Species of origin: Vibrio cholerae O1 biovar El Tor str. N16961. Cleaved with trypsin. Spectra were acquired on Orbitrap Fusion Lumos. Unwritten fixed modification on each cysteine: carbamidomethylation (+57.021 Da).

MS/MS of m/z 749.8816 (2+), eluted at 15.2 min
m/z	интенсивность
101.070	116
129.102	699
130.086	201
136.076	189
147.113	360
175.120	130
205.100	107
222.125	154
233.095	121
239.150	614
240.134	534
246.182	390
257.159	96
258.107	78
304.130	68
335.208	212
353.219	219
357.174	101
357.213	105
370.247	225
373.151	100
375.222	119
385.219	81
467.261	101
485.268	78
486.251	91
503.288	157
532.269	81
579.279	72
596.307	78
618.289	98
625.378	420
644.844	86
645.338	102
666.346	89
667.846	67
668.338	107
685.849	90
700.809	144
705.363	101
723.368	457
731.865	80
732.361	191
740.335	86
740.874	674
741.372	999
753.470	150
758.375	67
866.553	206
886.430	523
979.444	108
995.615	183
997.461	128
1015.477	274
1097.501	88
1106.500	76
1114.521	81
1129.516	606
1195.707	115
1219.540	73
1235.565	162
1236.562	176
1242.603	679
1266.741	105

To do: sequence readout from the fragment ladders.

Precursor m/z = 749.8816, charge = 2+, neutral mass = 1497.749 Da.

y series | from C-terminus | start H2O + H+ (19.018):
y1 147.113: +128.095 = K
y2 246.182: +99.069 = V
y3 375.222: +129.040 = E
y4 503.288: +128.066 = Q
y5 666.346: +163.058 = Y
y6 723.368: +57.022 = G
y7 886.430: +163.062 = Y
y8 1015.477: +129.047 = E
y9 1129.516: +114.039 = N
y10 1242.603: +113.087 = L/I
Last y ion to whole peptide (MH+): 256.15 = a gap, perhaps K + Q

The b-ion series, read from the N-terminus, with a start of 1.007 (one proton):
b2 257.159: +256.152 = a gap, perhaps K + Q
b3 370.247: +113.088 = L/I

Combined: [256.152]LNEYGYQEVK. These steps give only the mass of each gap. L stands for leucine or isoleucine, which have the same mass.

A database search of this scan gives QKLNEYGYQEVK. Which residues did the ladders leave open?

QK weighs 256.154, for the gap of 256.152.
Whole peptide: calculated 1497.746 Da, measured 1497.749.

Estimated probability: 99%
Marked peaks: y(1) +K = 147.113; y(2) +V = 246.182; y(3) +E = 375.222; y(4) +Q = 503.288; y(5) +Y = 666.346; y(6) +G = 723.368; y(7) +Y = 886.430; y(8) +E = 1015.477; y(9) +N = 1129.516; y(10) +L = 1242.603; y(11)++ +K = 685.849; b(2) +QK = 257.159; b(3) +L = 370.247; y(1)-H2O = 129.102; y(1)-NH3 = 130.086; y(3)-H2O = 357.213; y(4)-H2O = 485.268; y(4)-NH3 = 486.251; y(6)-H2O = 705.363; y(8)-H2O = 997.461; b(2)-H2O = 239.150; b(2)-NH3 = 240.134; b(3)-NH3 = 353.219; b(4)-NH3 = 467.261; b(5)-NH3 = 596.307; b(6)-H2O = 758.375; b(8)-NH3 = 979.444; b(10)-H2O = 1235.565; b(10)-NH3 = 1236.562; b(10)-H2O++ = 618.289; a(1) = 101.070; precursor-H2O++ = 740.874; precursor-NH3++ = 741.372; int. QE = 258.107; int. LNE = 357.174; Y immonium = 136.076